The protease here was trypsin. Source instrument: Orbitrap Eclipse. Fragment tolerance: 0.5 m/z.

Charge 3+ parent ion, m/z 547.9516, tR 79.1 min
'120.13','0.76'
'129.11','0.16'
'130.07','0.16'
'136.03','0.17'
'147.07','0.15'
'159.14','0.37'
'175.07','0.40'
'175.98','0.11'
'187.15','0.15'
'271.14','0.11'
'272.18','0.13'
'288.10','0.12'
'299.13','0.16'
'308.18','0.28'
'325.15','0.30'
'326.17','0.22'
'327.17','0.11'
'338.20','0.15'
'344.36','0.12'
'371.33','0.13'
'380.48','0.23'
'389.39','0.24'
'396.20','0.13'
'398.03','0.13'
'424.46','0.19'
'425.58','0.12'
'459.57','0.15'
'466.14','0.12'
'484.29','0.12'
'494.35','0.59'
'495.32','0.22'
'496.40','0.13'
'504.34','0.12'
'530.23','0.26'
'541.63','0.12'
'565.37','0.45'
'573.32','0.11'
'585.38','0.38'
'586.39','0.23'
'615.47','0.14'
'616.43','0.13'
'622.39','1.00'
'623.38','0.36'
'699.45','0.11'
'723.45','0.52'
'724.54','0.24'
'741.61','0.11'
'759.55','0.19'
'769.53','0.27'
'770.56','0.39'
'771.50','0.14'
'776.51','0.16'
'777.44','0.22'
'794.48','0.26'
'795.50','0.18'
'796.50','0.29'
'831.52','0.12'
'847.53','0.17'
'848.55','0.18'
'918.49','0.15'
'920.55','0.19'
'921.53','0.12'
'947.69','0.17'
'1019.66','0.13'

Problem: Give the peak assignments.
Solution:
* 622.39 = y6
* 120.13 = imm. F
* 494.35 = y4
* 723.45 = y7
* 565.37 = y5
* 175.07 = y1
* 159.14 = imm. W
* 623.38 = y6 isotope
* 794.48 = y8
* 724.54 = y7 isotope
* 777.44 = b7
* 495.32 = y4 isotope
* 848.55 = b8
* 136.03 = imm. Y
* 338.20 = y2
* 398.03 = y8 2+
* 288.10 = b2

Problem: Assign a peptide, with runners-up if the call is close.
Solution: WTGLFTAAATGAGVYR
Reliability: 0.99
Lower-ranked matches: none close

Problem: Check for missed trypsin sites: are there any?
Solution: No missed sites.

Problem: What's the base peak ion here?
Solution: The annotation at m/z 622.39 is y6, which stands for the last 6 residues (GAGVYR), charge 1+.

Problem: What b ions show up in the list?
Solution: b2, b7 and b8.

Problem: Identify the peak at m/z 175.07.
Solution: You are looking at y1 at m/z 175.07, which corresponds to the last residue (R), charge 1+.